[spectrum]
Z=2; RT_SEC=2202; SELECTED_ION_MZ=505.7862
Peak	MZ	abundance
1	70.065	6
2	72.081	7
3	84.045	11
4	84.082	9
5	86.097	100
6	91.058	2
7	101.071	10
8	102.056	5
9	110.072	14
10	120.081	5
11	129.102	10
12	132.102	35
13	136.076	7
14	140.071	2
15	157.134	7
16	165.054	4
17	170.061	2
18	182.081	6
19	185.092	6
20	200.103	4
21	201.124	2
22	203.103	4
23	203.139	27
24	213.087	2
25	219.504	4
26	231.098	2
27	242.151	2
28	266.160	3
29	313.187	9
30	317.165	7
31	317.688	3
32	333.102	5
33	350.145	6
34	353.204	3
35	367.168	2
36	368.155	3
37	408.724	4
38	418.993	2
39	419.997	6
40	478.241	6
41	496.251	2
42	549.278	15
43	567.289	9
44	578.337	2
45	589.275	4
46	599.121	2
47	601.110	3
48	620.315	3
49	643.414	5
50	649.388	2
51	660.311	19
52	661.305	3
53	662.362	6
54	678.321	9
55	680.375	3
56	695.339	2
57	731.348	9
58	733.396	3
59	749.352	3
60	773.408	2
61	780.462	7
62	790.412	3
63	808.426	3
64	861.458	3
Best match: ETHKAIQAL
Assignment confidence: secure
Competing matches: nothing close
Formula: C44H75N13O14
Calculated monoisotopic mass: 1009.5556 Da
Bond coverage: 7 of 8
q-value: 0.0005
Species: Homo sapiens
Precursor neutral mass: 1009.558 Da
Peak identities: 132.10 (y1 +L), 203.14 (y2 +A), 643.41 (y6), 231.10 (b2 +ET), 368.16 (b3 +H), 496.25 (b4 +K), 567.29 (b5 +A), 680.38 (b6 +I), 808.43 (b7 +Q), 313.19 (y3-18), 213.09 (b2-18), 350.15 (b3-18), 478.24 (b4-18), 549.28 (b5-18), 662.36 (b6-18), 861.46 (b8-18), 102.06 (a1), 203.10 (a2), 200.10 (int. QA), 242.15 (int. IQ), 266.16 (int. HK), 84.05 (imm(E-18)), 84.08 (imm(K-17)), 86.10 (imm(L/I)), 101.07 (imm(Q)), 110.07 (imm(H))

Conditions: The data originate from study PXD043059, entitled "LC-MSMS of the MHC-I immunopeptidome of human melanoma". The sample material stems from Homo sapiens. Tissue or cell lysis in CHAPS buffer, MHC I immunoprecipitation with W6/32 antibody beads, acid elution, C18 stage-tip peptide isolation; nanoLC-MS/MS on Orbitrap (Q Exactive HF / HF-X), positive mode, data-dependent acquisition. Recorded for this sample: extract: MHC class I immunoprecipitated peptides. These are peptides measured without any protease digest.